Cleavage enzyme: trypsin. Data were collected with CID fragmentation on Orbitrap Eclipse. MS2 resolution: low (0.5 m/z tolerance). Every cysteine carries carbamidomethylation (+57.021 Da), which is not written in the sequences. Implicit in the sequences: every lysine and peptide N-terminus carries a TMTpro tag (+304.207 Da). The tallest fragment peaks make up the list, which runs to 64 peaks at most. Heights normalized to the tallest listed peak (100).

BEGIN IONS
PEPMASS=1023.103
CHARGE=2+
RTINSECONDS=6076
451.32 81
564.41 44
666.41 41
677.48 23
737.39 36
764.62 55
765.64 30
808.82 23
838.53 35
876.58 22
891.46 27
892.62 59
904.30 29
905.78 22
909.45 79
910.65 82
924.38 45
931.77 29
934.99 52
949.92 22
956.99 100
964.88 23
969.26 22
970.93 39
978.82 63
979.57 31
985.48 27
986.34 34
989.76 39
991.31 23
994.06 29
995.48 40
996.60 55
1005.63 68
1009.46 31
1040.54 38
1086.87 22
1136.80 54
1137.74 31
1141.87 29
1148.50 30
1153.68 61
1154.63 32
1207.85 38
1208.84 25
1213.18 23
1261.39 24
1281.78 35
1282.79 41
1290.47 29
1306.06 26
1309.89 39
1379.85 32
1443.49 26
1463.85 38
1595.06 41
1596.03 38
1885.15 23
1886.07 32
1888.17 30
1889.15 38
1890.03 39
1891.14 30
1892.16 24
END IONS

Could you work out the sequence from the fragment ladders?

With m/z 1023.103 and charge 2+, the precursor has a neutral mass of 2044.191 Da.

In the y series, reading runs from the C-terminus and begins at water plus a proton (19.018):
y1 451.32: +432.30 = K(+304.21)
y2 564.41: +113.09 = L/I
y3 677.48: +113.07 = L/I
y4 764.62: +87.14 = S
y5 892.62: +128.00 = Q
y6 1005.63: +113.01 = L/I
y7 1136.80: +131.17 = M
y8 1207.85: +71.05 = A
y10 1379.85: +172.00 = a gap that fits A + T, or D + G (order open)
Whole peptide (MH+) minus the last y ion: 665.35 = residues left unassigned

b ladder (N-terminus first), start = proton (1.007):
b? 666.41: +665.40 = residues left unassigned
b? 737.39: +70.98 = A
b? 838.53: +101.14 = T
b? 909.45: +70.92 = A
b? 1040.54: +131.09 = M
b? 1153.68: +113.14 = L/I
b? 1281.78: +128.10 = Q
b? 1595.06: +313.28 = residues left unassigned
Between the last b ion and the whole peptide (MH+ - H2O): 432.13 = K(+304.21)

What the steps support is (665.40 Da)ATAMLQSLLK; they leave the rest open. I and L are not distinguished.

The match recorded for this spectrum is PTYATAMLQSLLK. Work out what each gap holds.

[TMTpro]-PTY accounts for the 665.40 gap (calc. 665.371).
Whole peptide: calculated 2044.189 Da, measured 2044.191.

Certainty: 0.99
What each peak is: 451.32 y1, 564.41 y2, 666.41 b3, 677.48 y3, 737.39 b4, 764.62 y4, 765.64 y4 iso1, 838.53 b5, 891.46 b6-H2O, 892.62 y5, 909.45 b6, 1005.63 y6, 1040.54 b7, 1136.80 y7, 1137.74 y7 iso1, 1153.68 b8, 1154.63 b8 iso1, 1207.85 y8, 1208.84 y8 iso1, 1281.78 b9, 1379.85 y10, 1463.85 b11-H2O, 1595.06 b12, 1596.03 b12 iso1